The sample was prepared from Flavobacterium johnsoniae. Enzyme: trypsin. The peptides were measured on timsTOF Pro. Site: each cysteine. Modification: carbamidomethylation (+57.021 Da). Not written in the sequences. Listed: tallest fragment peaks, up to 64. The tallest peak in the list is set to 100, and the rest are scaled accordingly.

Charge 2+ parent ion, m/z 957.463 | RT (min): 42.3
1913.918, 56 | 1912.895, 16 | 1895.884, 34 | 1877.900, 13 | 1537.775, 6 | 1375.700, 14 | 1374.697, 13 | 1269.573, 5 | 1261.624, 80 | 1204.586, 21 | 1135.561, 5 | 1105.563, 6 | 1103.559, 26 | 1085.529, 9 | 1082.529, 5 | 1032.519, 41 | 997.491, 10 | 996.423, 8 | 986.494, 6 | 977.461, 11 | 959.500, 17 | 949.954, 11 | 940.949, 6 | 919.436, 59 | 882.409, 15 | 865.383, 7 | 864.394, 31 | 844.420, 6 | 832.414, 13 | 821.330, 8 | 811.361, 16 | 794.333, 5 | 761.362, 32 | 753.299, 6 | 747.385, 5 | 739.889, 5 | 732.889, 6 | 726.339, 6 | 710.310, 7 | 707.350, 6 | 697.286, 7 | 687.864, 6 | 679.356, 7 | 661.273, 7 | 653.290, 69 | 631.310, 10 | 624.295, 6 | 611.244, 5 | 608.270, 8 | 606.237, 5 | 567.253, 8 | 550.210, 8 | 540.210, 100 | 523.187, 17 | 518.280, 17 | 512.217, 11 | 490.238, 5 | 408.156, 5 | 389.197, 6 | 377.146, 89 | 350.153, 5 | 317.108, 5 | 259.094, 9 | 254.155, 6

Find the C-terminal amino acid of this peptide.
Lysine, K.

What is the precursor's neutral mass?
Take the m/z, subtract 1.00728, multiply what remains by 2, and you get 1912.911 Da.

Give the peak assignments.
internal EE: 259.094
b3: 377.146
a4: 512.217
y4: 518.280
b4-17: 523.187
b4: 540.210
y12(2+): 631.310
b5: 653.290
y13-17(2+): 679.356
y13(2+): 687.864
b6: 710.310
y6: 761.362
b7-17: 794.333
b7: 811.361
y7: 832.414
b8-18: 864.394
b8-17: 865.383
b8: 882.409
y8: 919.436
b9-18: 977.461
y9: 1032.519
b10: 1082.529
y10-18: 1085.529
y10: 1103.559
b11-18: 1135.561
y11: 1204.586
y12: 1261.624
y13: 1374.697
y13 isotope: 1375.700
y14: 1537.775
p: 1913.918

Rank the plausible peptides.
NDFYIGTALSADQIEEK
Estimated confidence: 0.99

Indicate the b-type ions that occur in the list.
b3, b4, b5, b6, b7, b8 and b10.